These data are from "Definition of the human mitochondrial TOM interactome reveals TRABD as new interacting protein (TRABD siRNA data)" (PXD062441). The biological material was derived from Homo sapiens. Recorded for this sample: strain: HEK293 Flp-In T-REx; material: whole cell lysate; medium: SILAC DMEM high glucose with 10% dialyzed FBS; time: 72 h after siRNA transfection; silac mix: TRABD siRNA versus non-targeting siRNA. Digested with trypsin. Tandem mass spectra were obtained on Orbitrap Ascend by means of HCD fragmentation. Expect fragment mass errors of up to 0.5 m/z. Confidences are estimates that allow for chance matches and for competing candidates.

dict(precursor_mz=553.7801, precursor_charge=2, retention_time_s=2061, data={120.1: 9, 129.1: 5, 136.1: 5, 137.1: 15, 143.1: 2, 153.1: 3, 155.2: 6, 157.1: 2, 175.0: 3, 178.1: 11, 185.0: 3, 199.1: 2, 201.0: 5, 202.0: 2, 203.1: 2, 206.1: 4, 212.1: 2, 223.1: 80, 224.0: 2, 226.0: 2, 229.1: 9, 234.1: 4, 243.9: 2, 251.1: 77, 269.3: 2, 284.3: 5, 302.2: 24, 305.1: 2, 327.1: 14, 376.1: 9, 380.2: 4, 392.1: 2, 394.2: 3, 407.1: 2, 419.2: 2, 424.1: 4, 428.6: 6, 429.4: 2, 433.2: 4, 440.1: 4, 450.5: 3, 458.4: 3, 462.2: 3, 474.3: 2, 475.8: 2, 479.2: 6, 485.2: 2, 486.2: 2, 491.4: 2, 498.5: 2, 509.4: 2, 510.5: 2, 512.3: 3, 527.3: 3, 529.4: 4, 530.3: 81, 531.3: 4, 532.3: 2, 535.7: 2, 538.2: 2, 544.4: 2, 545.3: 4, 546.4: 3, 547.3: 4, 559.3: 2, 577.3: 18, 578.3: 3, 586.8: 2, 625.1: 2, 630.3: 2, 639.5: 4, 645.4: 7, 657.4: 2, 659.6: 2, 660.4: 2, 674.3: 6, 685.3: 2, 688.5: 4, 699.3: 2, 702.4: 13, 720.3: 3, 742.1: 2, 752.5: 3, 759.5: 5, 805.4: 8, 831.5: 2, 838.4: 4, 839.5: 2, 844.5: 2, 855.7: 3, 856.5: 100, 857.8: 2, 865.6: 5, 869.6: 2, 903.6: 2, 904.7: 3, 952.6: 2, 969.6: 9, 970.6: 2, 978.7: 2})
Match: HLPNDPMFK[Label:13C(6)15N(2)], probability 99%
Mods: a heavy SILAC label on K9; Molecular formula: C44[13C]6H75N11[15N]2O13S; Calculated mass: 1105.5470 Da; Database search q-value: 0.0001; Order not shown by the fragments: P3-N4
Ion assignments:
120.1 → immonium F
137.1 → y1-H2O
155.2 → y1
223.1 → a2
251.1 → b2
302.2 → y2
433.2 → y3
462.2 → b4
530.3 → y4
531.3 → y4+i
559.3 → b5-H2O
577.3 → b5
578.3 → b5+i
645.4 → y5
657.4 → b6-NH3
674.3 → b6
805.4 → b7
838.4 → y7-H2O
856.5 → y7
969.6 → y8
970.6 → y8+i